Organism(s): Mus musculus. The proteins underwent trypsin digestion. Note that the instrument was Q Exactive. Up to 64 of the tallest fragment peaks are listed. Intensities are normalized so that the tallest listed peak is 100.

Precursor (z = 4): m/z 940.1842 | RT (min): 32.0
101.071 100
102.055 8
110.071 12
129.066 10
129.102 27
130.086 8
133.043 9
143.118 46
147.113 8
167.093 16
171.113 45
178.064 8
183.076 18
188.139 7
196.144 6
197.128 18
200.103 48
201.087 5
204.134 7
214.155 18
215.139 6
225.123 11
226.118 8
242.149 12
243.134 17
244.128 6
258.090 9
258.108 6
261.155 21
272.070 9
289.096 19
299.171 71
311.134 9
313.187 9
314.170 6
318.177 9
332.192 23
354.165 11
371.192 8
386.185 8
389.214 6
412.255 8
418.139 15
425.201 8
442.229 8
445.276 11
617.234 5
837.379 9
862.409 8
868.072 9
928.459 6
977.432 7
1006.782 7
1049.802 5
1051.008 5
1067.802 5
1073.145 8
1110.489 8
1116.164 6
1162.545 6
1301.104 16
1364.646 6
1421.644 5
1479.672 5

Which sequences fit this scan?
VAQLEAQC(cam)QEPC(cam)KDSVQIH(cam)DTTGKDC(cam)QEIANK (prob. 85%)

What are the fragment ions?
101.07 Imm-Q | 299.17 b3+ | 143.12 a2+ | 171.11 b2+ | 129.10 y1-H2O+ | 332.19 y3+ | 261.16 y2+ | 1301.10 y22++ | 418.14 internal-C(cam)QE | 110.07 Imm-H | 445.28 y4+ | 133.04 Imm-C(cam) | 837.38 y14++ | 313.19 internal-AQL | 386.19 internal-PC(cam)K | 147.11 y1+ | 371.19 internal-QLE | 412.26 b4+ | 102.06 Imm-E | 130.09 y1-NH3+ | 442.23 internal-AQLE | 862.41 y7+ | 1073.15 y27+++ | 1006.78 y25+++ | 977.43 y8+ | 1116.16 y28+++ | 1162.55 y10+ | 314.17 internal-LEA | 244.13 y2-NH3+ | 1364.65 y12+ | 1479.67 y13+ | 1051.01 y18++

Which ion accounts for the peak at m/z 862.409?
Ion y7+ is the peak at m/z 862.409: the last 7 residues (CQEIANK), charge 1+.

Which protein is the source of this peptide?
Fibrinogen gamma chain (Fgg, Q8VCM7), residues 153 to 184.